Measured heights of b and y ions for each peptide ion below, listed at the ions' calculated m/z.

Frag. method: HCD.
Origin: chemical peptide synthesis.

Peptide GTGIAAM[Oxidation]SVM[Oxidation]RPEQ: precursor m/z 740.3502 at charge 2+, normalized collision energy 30
picco 147.0764 int. 380 <y1>
picco 159.0764 int. 60 <b2>
picco 216.0979 int. 130 <b3>
picco 329.1819 int. 310 <b4>
picco 373.1718 int. 460 <y3>
picco 400.2191 int. 220 <b5>
picco 471.2562 int. 100 <b6>
picco 505.2257 int. 150 <y8++>
picco 529.2729 int. 509 <y4>
picco 540.7443 int. 160 <y9++>
picco 576.2628 int. 140 <y10++>
picco 618.2916 int. 80 <b7>
picco 632.8049 int. 120 <y11++>
picco 676.3083 int. 549 <y5>
picco 775.3767 int. 340 <y6>
picco 862.4088 int. 879 <y7>
picco 1009.4442 int. 619 <y8>
picco 1080.4812 int. 859 <y9>
picco 1107.5286 int. 180 <b11>
picco 1151.5183 int. 999 <y10>
picco 1333.6239 int. 40 <b13>

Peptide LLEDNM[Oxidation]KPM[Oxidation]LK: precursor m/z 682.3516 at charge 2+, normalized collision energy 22
picco 147.1128 int. 110 <y1>
picco 227.1754 int. 430 <b2>
picco 260.1969 int. 70 <y2>
picco 356.2180 int. 110 <b3>
picco 407.2323 int. 20 <y3>
picco 447.2328 int. 60 <y7++>
picco 471.2449 int. 140 <b4>
picco 504.2850 int. 549 <y4>
picco 504.7463 int. 240 <y8++>
picco 552.7568 int. 20 <b9++>
picco 569.2676 int. 999 <y9++>
picco 585.2878 int. 40 <b5>
picco 609.2989 int. 50 <b10++>
picco 625.8096 int. 400 <y10++>
picco 632.3800 int. 150 <y5>
picco 732.3232 int. 80 <b6>
picco 779.4154 int. 80 <y6>
picco 860.4182 int. 180 <b7>
picco 893.4583 int. 220 <y7>
picco 1008.4853 int. 200 <y8>
picco 1104.5063 int. 30 <b9>
picco 1137.5278 int. 330 <y9>
picco 1217.5905 int. 80 <b10>

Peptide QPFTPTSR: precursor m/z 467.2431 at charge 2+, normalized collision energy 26
picco 175.1190 int. 30 <y1>
picco 230.6293 int. 80 <y4++>
picco 262.1510 int. 30 <y2>
picco 281.1532 int. 40 <y5++>
picco 363.1987 int. 30 <y3>
picco 403.2138 int. 30 <y7++>
picco 460.2514 int. 999 <y4>
picco 561.2991 int. 140 <y5>
picco 708.3675 int. 280 <y6>

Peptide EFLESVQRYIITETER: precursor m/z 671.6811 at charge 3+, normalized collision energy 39
picco 175.1190 int. 509 <y1>
picco 277.1183 int. 240 <b2>
picco 304.1616 int. 50 <y2>
picco 390.2024 int. 30 <b3>
picco 405.2092 int. 250 <y3>
picco 534.2518 int. 120 <y4>
picco 590.8196 int. 70 <y9++>
picco 635.2995 int. 420 <y5>
picco 654.8489 int. 120 <y10++>
picco 704.3832 int. 150 <y11++>
picco 747.8992 int. 609 <y12++>
picco 748.3835 int. 999 <y6>
picco 804.9171 int. 20 <b13++>
picco 812.4205 int. 549 <y13++>
picco 861.4677 int. 190 <y7>
picco 868.9625 int. 390 <y14++>
picco 942.4967 int. 40 <y15++>
picco 989.5051 int. 70 <b8>
picco 1024.5310 int. 190 <y8>

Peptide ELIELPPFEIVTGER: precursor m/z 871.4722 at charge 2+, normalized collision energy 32
picco 175.1190 int. 20 <y1>
picco 243.1339 int. 410 <b2>
picco 356.2180 int. 180 <b3>
picco 361.1830 int. 10 <y3>
picco 462.2307 int. 20 <y4>
picco 485.2606 int. 210 <b4>
picco 524.2771 int. 40 <y9++>
picco 561.2991 int. 20 <y5>
picco 572.8035 int. 450 <y10++>
picco 598.3447 int. 20 <b5>
picco 674.3832 int. 40 <y6>
picco 803.4258 int. 20 <y7>
picco 950.4942 int. 20 <y8>
picco 1047.5470 int. 110 <y9>
picco 1144.5997 int. 999 <y10>
picco 1257.6837 int. 80 <y11>
picco 1386.7263 int. 70 <y12>
picco 1499.8104 int. 10 <y13>

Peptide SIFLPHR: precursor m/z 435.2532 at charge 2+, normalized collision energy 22
picco 175.1190 int. 30 <y1>
picco 201.1234 int. 320 <b2>
picco 312.1779 int. 10 <y2>
picco 335.1952 int. 260 <y5++>
picco 348.1918 int. 300 <b3>
picco 391.7372 int. 30 <y6++>
picco 409.2306 int. 639 <y3>
picco 461.2758 int. 40 <b4>
picco 522.3147 int. 200 <y4>
picco 669.3831 int. 999 <y5>

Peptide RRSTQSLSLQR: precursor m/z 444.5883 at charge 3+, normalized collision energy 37
picco 157.1084 int. 90 <b2++>
picco 175.1190 int. 669 <y1>
picco 200.6244 int. 30 <b3++>
picco 251.1482 int. 30 <b4++>
picco 303.1775 int. 190 <y2>
picco 315.1775 int. 70 <b5++>
picco 358.6935 int. 130 <b6++>
picco 415.2356 int. 110 <b7++>
picco 416.2616 int. 220 <y3>
picco 458.7516 int. 539 <b8++>
picco 501.2892 int. 390 <b4>
picco 503.2936 int. 999 <y4>
picco 515.2936 int. 160 <b9++>
picco 579.3229 int. 170 <b10++>
picco 588.3282 int. 120 <y10++>
picco 616.3777 int. 270 <y5>
picco 629.3478 int. 40 <b5>
picco 703.4097 int. 310 <y6>
picco 831.4683 int. 40 <y7>
picco 932.5160 int. 60 <y8>
picco 1019.5480 int. 50 <y9>

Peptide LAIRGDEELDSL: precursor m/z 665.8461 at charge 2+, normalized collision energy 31
picco 132.1019 int. 180 <y1>
picco 185.1284 int. 80 <b2>
picco 219.1339 int. 450 <y2>
picco 334.1609 int. 40 <y3>
picco 378.2060 int. 20 <b7++>
picco 442.7273 int. 120 <b8++>
picco 454.3136 int. 60 <b4>
picco 499.2693 int. 30 <b9++>
picco 511.3351 int. 10 <b5>
picco 556.7828 int. 70 <b10++>
picco 600.2988 int. 30 <b11++>
picco 626.3621 int. 130 <b6>
picco 755.4046 int. 190 <b7>
picco 884.4472 int. 999 <b8>
picco 997.5313 int. 390 <b9>
picco 1033.4796 int. 20 <y9>
picco 1112.5582 int. 739 <b10>
picco 1146.5637 int. 30 <y10>
picco 1199.5902 int. 120 <b11>
picco 1217.6008 int. 10 <y11>

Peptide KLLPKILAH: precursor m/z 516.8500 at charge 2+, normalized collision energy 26
picco 156.0768 int. 999 <y1>
picco 227.1139 int. 110 <y2>
picco 242.1863 int. 90 <b2>
picco 339.7185 int. 50 <y6++>
picco 340.1979 int. 50 <y3>
picco 355.2704 int. 320 <b3>
picco 396.2605 int. 170 <y7++>
picco 452.3231 int. 50 <b4>
picco 452.8026 int. 100 <y8++>
picco 678.4297 int. 869 <y6>
picco 791.5138 int. 450 <y7>
picco 806.5862 int. 60 <b7>
picco 877.6234 int. 300 <b8>
picco 904.5978 int. 210 <y8>

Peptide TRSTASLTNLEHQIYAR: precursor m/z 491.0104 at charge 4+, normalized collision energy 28
picco 175.1190 int. 30 <y1>
picco 394.2141 int. 40 <y6++>
picco 409.2194 int. 80 <y3>
picco 446.2358 int. 60 <b4>
picco 458.7354 int. 90 <y7++>
picco 482.2563 int. 110 <y12+++>
picco 517.2729 int. 140 <b5>
picco 518.2741 int. 30 <b14+++>
picco 522.3035 int. 30 <y4>
picco 572.2989 int. 280 <y9++>
picco 604.3049 int. 220 <b6>
picco 622.8228 int. 999 <y10++>
picco 650.3621 int. 80 <y5>
picco 656.3362 int. 30 <b12++>
picco 679.3647 int. 290 <y11++>
picco 717.3890 int. 90 <b7>
picco 722.8808 int. 40 <y12++>
picco 787.4210 int. 40 <y6>
picco 818.4366 int. 30 <b8>
picco 916.4636 int. 30 <y7>

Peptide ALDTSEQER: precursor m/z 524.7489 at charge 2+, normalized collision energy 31
picco 175.1190 int. 60 <y1>
picco 185.1284 int. 260 <b2>
picco 300.1554 int. 90 <b3>
picco 304.1616 int. 30 <y2>
picco 401.2031 int. 20 <b4>
picco 432.2201 int. 80 <y3>
picco 489.2303 int. 10 <y8++>
picco 561.2627 int. 110 <y4>
picco 648.2947 int. 300 <y5>
picco 749.3424 int. 390 <y6>
picco 864.3694 int. 999 <y7>
picco 977.4534 int. 20 <y8>

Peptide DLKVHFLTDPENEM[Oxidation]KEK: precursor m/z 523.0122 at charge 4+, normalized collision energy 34
picco 147.1128 int. 250 <y1>
picco 229.1183 int. 110 <b2>
picco 276.1554 int. 90 <y2>
picco 297.1739 int. 140 <b5++>
picco 340.6678 int. 30 <y5++>
picco 357.2133 int. 70 <b3>
picco 370.7081 int. 180 <b6++>
picco 397.6893 int. 100 <y6++>
picco 404.2504 int. 100 <y3>
picco 427.2502 int. 130 <b7++>
picco 456.2816 int. 70 <b4>
picco 462.2106 int. 20 <y7++>
picco 477.7740 int. 240 <b8++>
picco 510.7370 int. 999 <y8++>
picco 535.2875 int. 969 <b9++>
picco 545.2557 int. 40 <y13+++>
picco 551.2858 int. 130 <y4>
picco 568.2504 int. 90 <y9++>
picco 578.2786 int. 30 <y14+++>
picco 583.8138 int. 90 <b10++>
picco 593.3406 int. 390 <b5>
picco 618.7743 int. 130 <y10++>
picco 620.9769 int. 70 <y15+++>
picco 648.3351 int. 70 <b11++>
picco 658.6716 int. 10 <y16+++>
picco 675.3163 int. 60 <y11++>
picco 680.3284 int. 110 <y5>
picco 705.3566 int. 20 <b12++>
picco 740.4090 int. 110 <b6>
picco 748.8505 int. 30 <y12++>
picco 794.3713 int. 170 <y6>
picco 817.3799 int. 20 <y13++>
picco 853.4930 int. 30 <b7>
picco 866.9142 int. 10 <y14++>
picco 923.4139 int. 30 <y7>
picco 954.5407 int. 40 <b8>
picco 1020.4666 int. 90 <y8>
picco 1069.5676 int. 70 <b9>
picco 1135.4935 int. 10 <y9>
picco 1236.5413 int. 10 <y10>